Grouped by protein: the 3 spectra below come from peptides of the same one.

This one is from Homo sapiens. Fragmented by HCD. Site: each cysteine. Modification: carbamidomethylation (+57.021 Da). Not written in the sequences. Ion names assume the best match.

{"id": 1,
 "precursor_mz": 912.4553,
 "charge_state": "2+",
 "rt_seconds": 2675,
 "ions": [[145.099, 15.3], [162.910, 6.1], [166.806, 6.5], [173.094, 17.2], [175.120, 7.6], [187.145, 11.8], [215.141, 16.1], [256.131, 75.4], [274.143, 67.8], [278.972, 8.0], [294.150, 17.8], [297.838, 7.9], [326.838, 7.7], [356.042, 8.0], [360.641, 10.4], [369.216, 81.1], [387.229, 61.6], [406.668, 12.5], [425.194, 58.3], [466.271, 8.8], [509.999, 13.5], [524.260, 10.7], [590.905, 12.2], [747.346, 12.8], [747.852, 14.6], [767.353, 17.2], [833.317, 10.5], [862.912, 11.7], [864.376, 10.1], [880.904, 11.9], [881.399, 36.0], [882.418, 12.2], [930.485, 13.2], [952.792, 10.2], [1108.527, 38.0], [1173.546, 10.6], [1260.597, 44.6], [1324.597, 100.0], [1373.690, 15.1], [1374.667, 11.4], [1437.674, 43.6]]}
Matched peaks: y2 = 294.150, y3 = 425.194, y4 = 524.260, y6 = 767.353, y7 = 881.399, y9 = 1108.527, y11 = 1324.597, y12 = 1437.674, b2 = 173.094, b3 = 274.143, b4 = 387.229, y7-NH3 = 864.376, y8-CH4SO = 930.485, y11-CH4SO = 1260.597, y12-CH4SO = 1373.690, b3-H2O = 256.131, b4-H2O = 369.216, a2 = 145.099, TI-CO internal = 187.145, TI internal = 215.141
Peptide: TATIISENLNNEVMM[+15.9949]K (95%)

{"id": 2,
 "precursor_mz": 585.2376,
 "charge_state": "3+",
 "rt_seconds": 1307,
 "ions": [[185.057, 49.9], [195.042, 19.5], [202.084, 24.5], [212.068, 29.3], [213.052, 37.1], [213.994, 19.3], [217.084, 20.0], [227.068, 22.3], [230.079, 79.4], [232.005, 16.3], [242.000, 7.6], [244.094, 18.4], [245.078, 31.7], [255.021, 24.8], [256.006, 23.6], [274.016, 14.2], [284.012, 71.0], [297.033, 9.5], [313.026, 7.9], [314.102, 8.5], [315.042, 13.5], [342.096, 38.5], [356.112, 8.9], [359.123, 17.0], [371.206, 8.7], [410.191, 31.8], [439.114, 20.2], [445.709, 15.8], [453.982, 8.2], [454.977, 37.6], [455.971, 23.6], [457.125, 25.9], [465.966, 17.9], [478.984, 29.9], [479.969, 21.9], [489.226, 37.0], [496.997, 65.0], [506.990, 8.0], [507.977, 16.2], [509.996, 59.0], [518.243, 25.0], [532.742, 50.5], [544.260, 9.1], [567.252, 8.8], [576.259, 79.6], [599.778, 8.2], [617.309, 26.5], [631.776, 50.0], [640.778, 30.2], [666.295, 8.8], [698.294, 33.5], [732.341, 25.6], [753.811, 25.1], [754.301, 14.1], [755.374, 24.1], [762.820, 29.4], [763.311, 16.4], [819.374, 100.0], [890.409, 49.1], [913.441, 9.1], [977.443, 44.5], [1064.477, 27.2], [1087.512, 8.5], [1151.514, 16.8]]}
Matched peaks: y3 = 371.206, y4 = 518.243, y5 = 617.309, y6 = 732.341, y7 = 819.374, y7++ = 410.191, y8 = 890.409, y8++ = 445.709, y9 = 977.443, y9++ = 489.226, y10 = 1064.477, y10++ = 532.742, y11 = 1151.514, y11++ = 576.259, y12++ = 640.778, y13++ = 698.294, y14++ = 762.820, b2 = 230.079, b3 = 359.123, y7-CH4SO = 755.374, y9-CH4SO = 913.441, y11-CH4SO = 1087.512, y11-CH4SO++ = 544.260, y11-H2O++ = 567.252, y12-H2O++ = 631.776, y13-CH4SO++ = 666.295, y14-H2O++ = 753.811, y14-NH3++ = 754.301, b2-H2O = 212.068, b2-NH3 = 213.052, b3-NH3 = 342.096, b4-NH3 = 457.125, a2 = 202.084, ES internal = 217.084, ED-H2O internal = 227.068, NE internal = 244.094, ED internal = 245.078
Peptide: DNEDESSSASDVM[+15.9949]SHK (99%)

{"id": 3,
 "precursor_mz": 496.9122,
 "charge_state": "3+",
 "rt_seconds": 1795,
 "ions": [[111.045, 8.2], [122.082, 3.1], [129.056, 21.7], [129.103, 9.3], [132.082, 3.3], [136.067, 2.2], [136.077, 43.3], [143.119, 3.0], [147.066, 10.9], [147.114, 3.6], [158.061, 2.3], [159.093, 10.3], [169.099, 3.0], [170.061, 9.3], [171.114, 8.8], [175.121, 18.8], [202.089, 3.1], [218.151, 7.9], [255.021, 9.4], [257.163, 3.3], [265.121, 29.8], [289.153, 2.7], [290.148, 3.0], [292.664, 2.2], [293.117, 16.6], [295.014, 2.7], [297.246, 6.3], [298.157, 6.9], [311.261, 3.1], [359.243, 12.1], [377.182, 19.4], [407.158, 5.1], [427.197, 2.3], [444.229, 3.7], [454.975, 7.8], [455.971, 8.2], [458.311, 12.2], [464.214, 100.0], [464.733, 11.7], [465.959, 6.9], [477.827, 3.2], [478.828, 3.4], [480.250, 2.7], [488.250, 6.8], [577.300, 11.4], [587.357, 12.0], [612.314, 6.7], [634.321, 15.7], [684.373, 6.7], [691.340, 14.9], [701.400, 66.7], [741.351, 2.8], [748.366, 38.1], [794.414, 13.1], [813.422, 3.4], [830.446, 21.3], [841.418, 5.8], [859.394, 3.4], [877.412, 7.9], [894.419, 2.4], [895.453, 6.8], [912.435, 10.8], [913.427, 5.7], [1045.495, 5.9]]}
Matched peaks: y1 = 175.121, y2 = 290.148, y3 = 377.182, y4 = 464.214, y5 = 577.300, y5++ = 289.153, y6 = 634.321, y7 = 691.340, y8 = 748.366, y9 = 877.412, y11 = 1045.495, b3 = 444.229, b5 = 612.314, b6 = 741.351, b9 = 912.435, y9-H2O = 859.394, b2-NH3 = 298.157, b3-NH3 = 427.197, b9-H2O = 894.419, W immonium = 159.093
Peptide: WKEPAEGGGLSSDR (99%)

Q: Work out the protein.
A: Rab11 family-interacting protein 1 (RAB11FIP1, Q6WKZ4).

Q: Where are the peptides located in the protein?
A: DNEDESSSASDVMSHK (261-276), WKEPAEGGGLSSDR (366-379), TATIISENLNNEVMMK (1196-1211).

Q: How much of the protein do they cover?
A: That is 46 of 1283 residues, so 4%.